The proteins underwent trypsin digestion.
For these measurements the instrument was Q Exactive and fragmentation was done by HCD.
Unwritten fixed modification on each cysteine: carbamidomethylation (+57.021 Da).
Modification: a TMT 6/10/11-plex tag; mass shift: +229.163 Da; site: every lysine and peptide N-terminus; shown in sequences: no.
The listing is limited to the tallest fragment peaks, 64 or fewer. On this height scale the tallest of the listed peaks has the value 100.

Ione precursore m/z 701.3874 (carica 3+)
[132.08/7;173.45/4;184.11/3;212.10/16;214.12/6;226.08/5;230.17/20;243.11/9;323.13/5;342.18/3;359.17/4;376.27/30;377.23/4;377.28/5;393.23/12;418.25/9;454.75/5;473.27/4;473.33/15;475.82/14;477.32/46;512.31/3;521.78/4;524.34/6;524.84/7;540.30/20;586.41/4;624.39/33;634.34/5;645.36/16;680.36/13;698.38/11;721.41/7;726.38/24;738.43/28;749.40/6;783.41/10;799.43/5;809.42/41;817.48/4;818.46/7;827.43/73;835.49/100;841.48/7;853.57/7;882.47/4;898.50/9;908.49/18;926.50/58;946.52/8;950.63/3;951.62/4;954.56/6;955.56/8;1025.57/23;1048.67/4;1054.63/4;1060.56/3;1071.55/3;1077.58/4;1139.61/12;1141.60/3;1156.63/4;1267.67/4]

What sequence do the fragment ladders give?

The precursor sits at m/z 701.3874 with charge 3+, so the neutral mass is 2101.140 Da.

Series: y; read from: C-terminus; start: water plus a proton (19.018):
y1 376.27: +357.25 = K(+229.16)
y2 477.32: +101.05 = T
y3 624.39: +147.07 = F
y4 738.43: +114.04 = N
y5 835.49: +97.06 = P
y7 1077.58: +242.09 = a gap consistent with N + Q
Going from the last y ion to the whole peptide (MH+): 1024.57 = residues left unassigned

Here is the b series, read from the N-terminus and starting from a proton (1.007):
b1 393.23: +392.22 = Y with the terminal +229.16
b2 540.30: +147.07 = F
b3 726.38: +186.08 = W
b4 827.43: +101.05 = T
b5 926.50: +99.07 = V
b6 1025.57: +99.07 = V
b7 1139.61: +114.04 = N
b8 1267.67: +128.06 = Q

Calculated mass 2101.140 Da; matched peptide YFWTVVNQPNFTK.

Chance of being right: 0.99
Peak labels:
mz,ion
835.49,y5
827.43,b4
926.50,b5
477.32,y2
809.42,b4-H2O
624.39,y3
376.27,y1
738.43,y4
726.38,b3
1025.57,b6
540.30,b2
230.17,whole tag
908.49,b5-H2O
212.10,internal PN
393.23,b1
1139.61,b7
698.38,a3
418.25,y5++
243.11,internal NQ
898.50,a5
946.52,y6-NH3
818.46,y5-NH3
721.41,y4-NH3
214.12,internal VN
799.43,a4
1267.67,b8
359.17,internal PNF
1077.58,y7
817.48,y5-H2O
473.27,y6-H2O++
184.11,internal PN-CO
342.18,internal VNQ
1060.56,y7-NH3
512.31,a2
Probable co-eluting peptide: FPGNPVLVPPPGILPK (3+), giving y2 473.33, y3 586.41, b4 645.36, b6 841.48, y6 853.57, b7 954.56